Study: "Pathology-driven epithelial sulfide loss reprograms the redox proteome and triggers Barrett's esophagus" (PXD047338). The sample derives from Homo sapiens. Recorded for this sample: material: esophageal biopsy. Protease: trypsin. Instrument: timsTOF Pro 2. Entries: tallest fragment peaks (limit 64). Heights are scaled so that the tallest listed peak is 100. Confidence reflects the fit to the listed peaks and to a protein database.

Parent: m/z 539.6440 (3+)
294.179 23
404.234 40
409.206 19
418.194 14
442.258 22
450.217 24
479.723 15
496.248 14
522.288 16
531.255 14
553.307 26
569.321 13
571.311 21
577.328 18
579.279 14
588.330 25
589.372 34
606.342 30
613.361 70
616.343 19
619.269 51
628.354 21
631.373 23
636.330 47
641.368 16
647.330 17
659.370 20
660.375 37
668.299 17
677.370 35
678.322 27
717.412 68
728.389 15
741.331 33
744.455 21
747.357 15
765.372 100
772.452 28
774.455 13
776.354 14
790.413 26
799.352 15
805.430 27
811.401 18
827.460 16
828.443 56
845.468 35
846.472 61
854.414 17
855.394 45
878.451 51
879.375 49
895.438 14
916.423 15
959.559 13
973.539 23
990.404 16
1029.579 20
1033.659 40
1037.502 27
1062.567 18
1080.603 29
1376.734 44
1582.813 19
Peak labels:
* 717.412 = y6
* 845.468 = y7
* 1029.579 = y9
* 616.343 = y11++
* 588.330 = b6
* 659.370 = b7
* 772.452 = b8
* 827.460 = y7-H2O
* 828.443 = y7-NH3
* 571.311 = b6-NH3
* 641.368 = b7-H2O
* 631.373 = a7
* 744.455 = a8
Interpretation: KISGTTALQEALKEK (0.90)
PTMs: none; Chemical formula: C70H125N19O24; Calculated mass: 1615.9145 Da; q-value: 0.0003; Stretches of unproven order: K1-G4, E10-K15